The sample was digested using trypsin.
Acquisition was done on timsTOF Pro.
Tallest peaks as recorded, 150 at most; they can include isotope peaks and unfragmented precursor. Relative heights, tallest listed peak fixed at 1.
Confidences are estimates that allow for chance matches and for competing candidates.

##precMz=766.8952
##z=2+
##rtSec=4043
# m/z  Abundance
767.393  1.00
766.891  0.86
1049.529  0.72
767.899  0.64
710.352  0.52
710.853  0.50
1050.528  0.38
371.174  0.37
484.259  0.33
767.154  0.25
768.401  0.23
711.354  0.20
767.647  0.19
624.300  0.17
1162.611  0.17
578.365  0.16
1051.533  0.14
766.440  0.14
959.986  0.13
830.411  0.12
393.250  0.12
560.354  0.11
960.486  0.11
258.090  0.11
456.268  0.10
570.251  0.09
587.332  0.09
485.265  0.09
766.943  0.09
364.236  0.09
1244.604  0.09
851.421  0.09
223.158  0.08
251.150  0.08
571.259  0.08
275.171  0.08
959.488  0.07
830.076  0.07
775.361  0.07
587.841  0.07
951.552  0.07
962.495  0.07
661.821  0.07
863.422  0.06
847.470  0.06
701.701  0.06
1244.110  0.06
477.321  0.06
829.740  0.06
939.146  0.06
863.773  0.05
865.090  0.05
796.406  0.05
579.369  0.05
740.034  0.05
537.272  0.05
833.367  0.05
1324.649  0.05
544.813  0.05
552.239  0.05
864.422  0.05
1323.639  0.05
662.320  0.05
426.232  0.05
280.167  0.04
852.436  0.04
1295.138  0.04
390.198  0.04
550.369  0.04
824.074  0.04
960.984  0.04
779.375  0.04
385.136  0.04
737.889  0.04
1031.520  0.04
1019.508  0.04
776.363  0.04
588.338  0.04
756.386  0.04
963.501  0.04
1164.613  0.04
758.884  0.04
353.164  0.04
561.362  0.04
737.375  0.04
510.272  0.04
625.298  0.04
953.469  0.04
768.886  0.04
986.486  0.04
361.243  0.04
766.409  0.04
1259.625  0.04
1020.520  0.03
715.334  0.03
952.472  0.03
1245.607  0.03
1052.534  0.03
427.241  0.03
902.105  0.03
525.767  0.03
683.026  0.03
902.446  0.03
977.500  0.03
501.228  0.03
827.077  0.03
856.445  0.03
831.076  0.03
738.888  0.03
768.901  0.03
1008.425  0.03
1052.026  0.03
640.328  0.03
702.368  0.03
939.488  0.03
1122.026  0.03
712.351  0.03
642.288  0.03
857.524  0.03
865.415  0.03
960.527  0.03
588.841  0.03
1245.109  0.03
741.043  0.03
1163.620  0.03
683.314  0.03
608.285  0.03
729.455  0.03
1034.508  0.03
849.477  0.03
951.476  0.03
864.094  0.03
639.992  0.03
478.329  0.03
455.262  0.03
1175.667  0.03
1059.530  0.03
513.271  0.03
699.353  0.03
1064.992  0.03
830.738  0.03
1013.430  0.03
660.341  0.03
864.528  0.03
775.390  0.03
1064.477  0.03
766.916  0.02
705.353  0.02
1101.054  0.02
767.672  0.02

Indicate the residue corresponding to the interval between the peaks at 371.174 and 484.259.
The spacing of 113.085 matches leucine or isoleucine (L/I), whose residue mass is 113.084.

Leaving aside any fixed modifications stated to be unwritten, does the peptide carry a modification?
Yes, modified as follows: carbamidomethylation on C3.

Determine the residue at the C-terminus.
It is lysine (K).

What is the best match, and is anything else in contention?
LPC[+57.0215]LPTNISFDQK
Reliability: very strong, 99%

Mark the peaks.
PC[+57.0215] internal (258.090) | y2 (275.171) | b3-H2O (353.164) | b3 (371.174) | y3 (390.198) | LPTN internal (426.232) | b4 (484.259) | b4 iso1 (485.265) | y4 (537.272) | y5 (624.300) | y5 iso1 (625.298) | y11^2+ (661.821) | y11^2+ iso1 (662.320) | PC[+57.0215]LPTN internal (683.314) | y12^2+ (710.352) | y12^2+ iso1 (710.853) | y12^2+ iso2 (711.354) | y6 (737.375) | parent^2+ (766.891) | a7 (768.401) | b7-NH3 (779.375) | b7 (796.406) | y7 (851.421) | y8 (952.472) | y8 iso1 (953.469) | y9-H2O (1031.520) | y9 (1049.529) | y9 iso1 (1050.528) | y9 iso2 (1051.533) | y9 iso3 (1052.534) | y10 (1162.611) | y10 iso1 (1163.620) | y10 iso2 (1164.613)

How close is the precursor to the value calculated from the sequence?
The calculated m/z is 766.8925, so the error is +3.5 ppm.

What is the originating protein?
WD repeat-containing protein 75 second beta-propeller domain-containing protein (EDS130_LOCUS26125, A0A815ZCR6, Adineta ricciae), residues 145 to 157.